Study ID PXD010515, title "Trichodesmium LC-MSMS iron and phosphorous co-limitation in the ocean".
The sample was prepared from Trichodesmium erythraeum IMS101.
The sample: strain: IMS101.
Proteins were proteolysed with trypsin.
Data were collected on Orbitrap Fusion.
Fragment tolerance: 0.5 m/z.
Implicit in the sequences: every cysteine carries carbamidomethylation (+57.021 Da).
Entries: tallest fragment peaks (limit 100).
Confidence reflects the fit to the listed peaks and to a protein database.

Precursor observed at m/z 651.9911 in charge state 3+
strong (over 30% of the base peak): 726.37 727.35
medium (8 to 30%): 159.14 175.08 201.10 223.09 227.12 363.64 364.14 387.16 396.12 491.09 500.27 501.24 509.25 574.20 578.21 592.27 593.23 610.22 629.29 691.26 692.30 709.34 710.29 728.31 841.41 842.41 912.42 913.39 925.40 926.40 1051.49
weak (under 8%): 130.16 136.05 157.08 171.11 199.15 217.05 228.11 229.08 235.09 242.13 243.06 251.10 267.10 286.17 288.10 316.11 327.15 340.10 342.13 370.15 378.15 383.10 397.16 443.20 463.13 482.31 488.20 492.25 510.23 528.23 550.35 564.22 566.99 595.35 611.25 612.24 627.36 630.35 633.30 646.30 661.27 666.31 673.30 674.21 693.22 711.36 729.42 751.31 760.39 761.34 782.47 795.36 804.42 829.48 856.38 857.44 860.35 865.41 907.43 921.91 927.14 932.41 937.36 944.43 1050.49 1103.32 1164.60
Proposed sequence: EHEITVFSVADPELPDR
Probability correct: 99%
Mods: none; Elemental formula: C86H132N22O30; Calculated monoisotopic mass: 1952.9480 Da; Precursor mass error: +1.8 ppm; Bonds covered: 13 of 16; Source protein: Glycosyl transferase, group 1 (Tery_3818, Q10Y12); Location: 35-51; Protein's organism: Trichodesmium erythraeum; Residues the ladder does not order: E1-H2, S8-V9, P15-D16
Fragment assignments:
* 175.08 = y1 +R
* 387.16 = y3 +PD
* 500.27 = y4 +L
* 629.29 = y5 +E
* 726.37 = y6 +P
* 363.64 = y6(2+)
* 841.41 = y7 +D
* 912.42 = y8 +A
* 267.10 = b2 +EH
* 396.12 = b3 +E
* 509.25 = b4 +I
* 610.22 = b5 +T
* 709.34 = b6 +V
* 856.38 = b7 +F
* 157.08 = y1-H2O
* 370.15 = y3-NH3
* 612.24 = y5-NH3
* 378.15 = b3-H2O
* 592.27 = b5-H2O
* 691.26 = b6-H2O
* 925.40 = b8-H2O
* 630.35 = y5+i
* 692.30 = b6-H2O+i
* 710.29 = b6+i
* 727.35 = y6+i
* 857.44 = b7+i